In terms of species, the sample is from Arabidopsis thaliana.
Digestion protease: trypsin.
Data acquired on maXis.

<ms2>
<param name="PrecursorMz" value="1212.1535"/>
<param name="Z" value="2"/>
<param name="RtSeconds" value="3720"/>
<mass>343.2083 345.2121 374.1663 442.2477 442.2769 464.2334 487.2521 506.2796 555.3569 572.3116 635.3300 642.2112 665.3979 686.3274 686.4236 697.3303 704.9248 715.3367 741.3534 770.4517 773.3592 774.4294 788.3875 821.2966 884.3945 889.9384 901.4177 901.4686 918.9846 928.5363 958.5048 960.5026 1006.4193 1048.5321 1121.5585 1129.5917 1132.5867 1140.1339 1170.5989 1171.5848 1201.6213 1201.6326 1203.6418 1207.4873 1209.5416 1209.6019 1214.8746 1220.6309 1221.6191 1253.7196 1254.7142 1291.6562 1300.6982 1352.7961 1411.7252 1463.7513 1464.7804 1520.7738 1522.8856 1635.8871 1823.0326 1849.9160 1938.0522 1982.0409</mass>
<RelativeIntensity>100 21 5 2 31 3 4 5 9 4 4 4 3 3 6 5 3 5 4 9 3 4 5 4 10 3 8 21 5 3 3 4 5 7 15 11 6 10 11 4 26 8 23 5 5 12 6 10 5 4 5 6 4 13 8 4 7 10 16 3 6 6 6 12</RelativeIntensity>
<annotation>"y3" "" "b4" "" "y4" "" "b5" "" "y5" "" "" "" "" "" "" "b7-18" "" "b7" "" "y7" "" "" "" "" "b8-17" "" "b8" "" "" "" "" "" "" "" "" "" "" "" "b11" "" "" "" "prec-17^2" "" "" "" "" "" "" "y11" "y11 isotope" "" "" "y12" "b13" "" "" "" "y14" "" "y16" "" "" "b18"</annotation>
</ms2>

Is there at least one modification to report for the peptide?
No modification to report.

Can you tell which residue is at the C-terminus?
Arginine, i.e. R.

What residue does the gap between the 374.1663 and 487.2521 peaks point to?
The observed gap, 113.0858, agrees with the residue mass of leucine or isoleucine (L/I), 113.0841.

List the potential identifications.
{"SSQALNNWGLVLQELSQIVPAR": "99%"}

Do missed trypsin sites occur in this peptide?
It has none.